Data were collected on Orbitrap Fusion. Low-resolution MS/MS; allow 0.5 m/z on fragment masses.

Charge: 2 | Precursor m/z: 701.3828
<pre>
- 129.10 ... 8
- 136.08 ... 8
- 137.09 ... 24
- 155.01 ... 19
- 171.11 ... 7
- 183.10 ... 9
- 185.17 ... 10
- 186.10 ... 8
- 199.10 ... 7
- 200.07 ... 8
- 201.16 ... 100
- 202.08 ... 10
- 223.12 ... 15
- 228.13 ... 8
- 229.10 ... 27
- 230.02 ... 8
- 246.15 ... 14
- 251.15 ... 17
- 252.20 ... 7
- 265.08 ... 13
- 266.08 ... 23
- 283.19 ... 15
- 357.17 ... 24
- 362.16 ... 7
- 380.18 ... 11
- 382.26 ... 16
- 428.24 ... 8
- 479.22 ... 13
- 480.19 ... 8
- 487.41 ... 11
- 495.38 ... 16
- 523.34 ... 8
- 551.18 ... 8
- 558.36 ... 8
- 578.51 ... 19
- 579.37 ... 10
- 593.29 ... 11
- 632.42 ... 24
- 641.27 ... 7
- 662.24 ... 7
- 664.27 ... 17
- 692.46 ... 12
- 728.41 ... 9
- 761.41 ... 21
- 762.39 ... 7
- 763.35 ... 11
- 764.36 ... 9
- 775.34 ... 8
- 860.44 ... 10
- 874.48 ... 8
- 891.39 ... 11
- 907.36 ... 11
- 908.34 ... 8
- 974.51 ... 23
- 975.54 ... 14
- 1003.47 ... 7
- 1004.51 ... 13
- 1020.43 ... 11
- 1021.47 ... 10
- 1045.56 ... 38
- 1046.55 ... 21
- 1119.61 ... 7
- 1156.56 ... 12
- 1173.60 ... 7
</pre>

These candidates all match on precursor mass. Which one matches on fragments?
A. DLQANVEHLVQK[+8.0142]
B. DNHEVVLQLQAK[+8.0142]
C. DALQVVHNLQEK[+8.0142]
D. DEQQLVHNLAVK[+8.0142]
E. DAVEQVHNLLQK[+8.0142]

Option A, DLQANVEHLVQK[+8.0142].

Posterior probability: 0.99
Annotation: y1 at 155.01 | y2 at 283.19 | y3 at 382.26 | y4 at 495.38 | y5 at 632.42 | y6 at 761.41 | y7 at 860.44 | y8 at 974.51 | y9 at 1045.56 | y9(2+) at 523.34 | y10 at 1173.60 | b2 at 229.10 | b3 at 357.17 | b4 at 428.24 | b6 at 641.27 | b8 at 907.36 | b9 at 1020.43 | b10 at 1119.61 | y1-H2O at 137.09 | y2-H2O at 265.08 | y10-NH3 at 1156.56 | b9-NH3 at 1003.47 | a2 at 201.16 | parent-H2O(2+) at 692.46 | y6+i at 762.39 | b8+i at 908.34 | y8+i at 975.54 | y9+i at 1046.55